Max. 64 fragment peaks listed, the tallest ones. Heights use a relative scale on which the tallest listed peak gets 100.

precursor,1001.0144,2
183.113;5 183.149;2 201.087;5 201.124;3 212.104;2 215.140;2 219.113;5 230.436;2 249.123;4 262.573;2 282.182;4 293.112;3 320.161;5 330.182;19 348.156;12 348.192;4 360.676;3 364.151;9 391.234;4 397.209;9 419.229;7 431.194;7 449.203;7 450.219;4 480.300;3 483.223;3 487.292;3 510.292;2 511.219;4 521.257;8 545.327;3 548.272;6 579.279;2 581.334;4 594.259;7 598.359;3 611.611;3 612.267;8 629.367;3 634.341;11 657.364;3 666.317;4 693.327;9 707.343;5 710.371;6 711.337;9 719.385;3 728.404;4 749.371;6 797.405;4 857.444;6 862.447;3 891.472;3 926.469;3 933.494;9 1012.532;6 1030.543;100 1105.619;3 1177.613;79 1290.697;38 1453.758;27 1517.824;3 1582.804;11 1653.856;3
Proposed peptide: VTFAEYIFPALDLAESSK (high, 99%)
Modified residues: none | Theoretical neutral mass: 2000.0143 Da | Error: -0.0 ppm | Intensity explained: 80% | Backbone bonds with an ion: 13 of 17 | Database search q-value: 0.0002 | Taxon: Saccharomyces cerevisiae | Observed mass: 2000.014 Da
Fragment assignments: 183.11 (b2-H2O+); 201.09 (internal AE); 201.12 (b2+); 219.11 (internal FA); 249.12 (internal TF); 282.18 (internal PAL); 293.11 (internal EY); 320.16 (internal TFA); 330.18 (b3-H2O+); 348.16 (internal FAE); 348.19 (b3+); 364.15 (internal AEY); 391.23 (a4+); 397.21 (internal PALD); 419.23 (b4+); 449.20 (internal TFAE); 450.22 (y4+); 510.29 (internal PALDL); 511.22 (internal FAEY); 521.26 (y5+); 548.27 (b5+); 581.33 (internal PALDLA); 634.34 (y6+); 693.33 (b6-H2O+); 711.34 (b6+); 749.37 (y7+); 862.45 (y8+); 933.49 (y9+); 1012.53 (y10-H2O+); 1030.54 (y10+); 1177.61 (y11+); 1290.70 (y12+); 1453.76 (y13+); 1582.80 (y14+)

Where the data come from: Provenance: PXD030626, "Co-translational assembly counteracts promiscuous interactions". The sample under study is from Saccharomyces cerevisiae. Sample conditions: material: affinity pull-down eluate. Proteins were digested with trypsin. Measured on Orbitrap Fusion Lumos. Fragment m/z values are singly charged equivalents where a charge could be assigned, and as recorded otherwise.